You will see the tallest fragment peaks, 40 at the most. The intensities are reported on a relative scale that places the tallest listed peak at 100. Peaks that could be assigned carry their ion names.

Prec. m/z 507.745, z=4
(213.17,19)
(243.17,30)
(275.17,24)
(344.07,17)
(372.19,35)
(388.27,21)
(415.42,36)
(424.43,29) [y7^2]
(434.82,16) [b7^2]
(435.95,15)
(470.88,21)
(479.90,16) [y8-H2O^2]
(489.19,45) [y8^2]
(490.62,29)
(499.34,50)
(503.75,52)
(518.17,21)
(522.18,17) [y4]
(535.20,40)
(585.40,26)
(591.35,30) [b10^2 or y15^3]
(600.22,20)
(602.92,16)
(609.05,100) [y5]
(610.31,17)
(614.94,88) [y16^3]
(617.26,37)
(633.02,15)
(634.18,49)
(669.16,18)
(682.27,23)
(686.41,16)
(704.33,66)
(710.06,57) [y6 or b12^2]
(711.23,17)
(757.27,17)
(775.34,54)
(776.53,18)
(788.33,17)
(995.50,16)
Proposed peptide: WAERLPDIAEHTSSMER - 0.99
Chemical formula: C86H134N26O29S | Calculated mass: 2026.9531 Da | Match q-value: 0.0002 | Protein's organism: Bacillus subtilis | Stretches of unproven order: A2-D7, I8-A9, H11-T12, S14-R17

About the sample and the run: Source organism: Bacillus subtilis subsp. subtilis NCIB 3610 = ATCC 6051 = DSM 10. Sample conditions: strain: NCIB 3610; material: pellicle biofilm cells; time: 28 h. Proteolysis was carried out with trypsin. Fragmentation used: HCD. Low-resolution MS/MS; allow 0.5 m/z on fragment masses.